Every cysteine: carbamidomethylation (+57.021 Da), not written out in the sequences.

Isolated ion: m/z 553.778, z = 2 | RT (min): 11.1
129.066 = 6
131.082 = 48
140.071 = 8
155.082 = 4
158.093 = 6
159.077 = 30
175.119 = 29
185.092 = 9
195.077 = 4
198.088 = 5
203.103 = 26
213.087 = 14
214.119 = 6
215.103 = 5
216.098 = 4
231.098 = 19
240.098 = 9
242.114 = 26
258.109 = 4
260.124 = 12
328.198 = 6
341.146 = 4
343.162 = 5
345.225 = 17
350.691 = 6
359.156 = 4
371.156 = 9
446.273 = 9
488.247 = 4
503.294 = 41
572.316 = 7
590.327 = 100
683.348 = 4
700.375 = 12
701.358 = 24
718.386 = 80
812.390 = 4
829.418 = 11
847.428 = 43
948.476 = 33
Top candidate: SATEQSGTGIR (0.99)
Modified residues: none
Elemental formula: C43H75N15O19
Calculated monoisotopic mass: 1105.5364 Da
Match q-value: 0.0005
Observed mass: 1105.541 Da
Residues whose order the peaks leave open: S1-A2, G9-I10
Matched peaks: 175.12 [y1 +R], 345.23 [y3 +GI], 446.27 [y4 +T], 503.29 [y5 +G], 590.33 [y6 +S], 718.39 [y7 +Q], 847.43 [y8 +E], 948.48 [y9 +T], 159.08 [b2 +SA], 260.12 [b3 +T], 158.09 [y1-NH3], 328.20 [y3-NH3], 572.32 [y6-H2O], 700.38 [y7-H2O], 701.36 [y7-NH3], 350.69 [y7-H2O++], 829.42 [y8-H2O], 242.11 [b3-H2O], 371.16 [b4-H2O], 131.08 [a2], 198.09 [QS-H2O internal], 203.10 [TE-CO internal], 213.09 [TE-H2O internal], 216.10 [QS internal], 231.10 [TE internal], 240.10 [EQ-H2O internal], 258.11 [EQ internal], 341.15 [TEQ-H2O internal], 359.16 [TEQ internal]

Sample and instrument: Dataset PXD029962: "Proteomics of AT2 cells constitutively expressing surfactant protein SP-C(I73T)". This sample is of Mus musculus origin. Proteolysis was carried out with trypsin. Fragment spectra were generated by HCD and measured on Q Exactive HF.